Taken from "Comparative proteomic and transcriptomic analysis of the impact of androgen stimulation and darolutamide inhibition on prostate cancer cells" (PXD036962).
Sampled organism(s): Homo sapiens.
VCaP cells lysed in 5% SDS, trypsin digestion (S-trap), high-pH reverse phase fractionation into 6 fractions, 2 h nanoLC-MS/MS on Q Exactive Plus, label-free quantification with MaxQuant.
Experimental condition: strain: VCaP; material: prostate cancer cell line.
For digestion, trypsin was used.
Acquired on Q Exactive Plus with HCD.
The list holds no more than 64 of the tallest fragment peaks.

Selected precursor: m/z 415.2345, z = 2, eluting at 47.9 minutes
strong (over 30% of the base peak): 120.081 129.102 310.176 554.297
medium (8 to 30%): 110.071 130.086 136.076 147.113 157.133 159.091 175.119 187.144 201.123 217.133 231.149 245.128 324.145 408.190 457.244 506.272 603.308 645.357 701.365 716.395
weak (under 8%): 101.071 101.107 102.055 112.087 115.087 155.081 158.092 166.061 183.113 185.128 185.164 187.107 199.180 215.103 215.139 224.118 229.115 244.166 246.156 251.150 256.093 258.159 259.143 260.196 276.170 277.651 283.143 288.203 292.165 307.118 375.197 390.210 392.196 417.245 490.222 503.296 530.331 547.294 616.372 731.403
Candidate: KGPVGM[Oxidation]PK (0.90)
Mods: oxidation on M6 | Molecular formula: C36H64N10O10S | Calculated monoisotopic mass: 828.4528 Da | Mass error: +2.0 ppm | Intensity explained: 24% | Cleavages seen: 4 of 7 | Source protein: WAP, Kazal, immunoglobulin, Kunitz and NTR domain-containing protein 2 (WFIKKN2, Q8TEU8) | Taxon: Homo sapiens | Order not shown by the fragments: G2-P3, V4-M6
Peak assignments: 101.11 = a1, 129.10 = y1-H2O, 130.09 = y1-NH3, 147.11 = y1, 183.11 = b4-NH3^2+, 244.17 = y2, 547.29 = y5, 701.37 = y7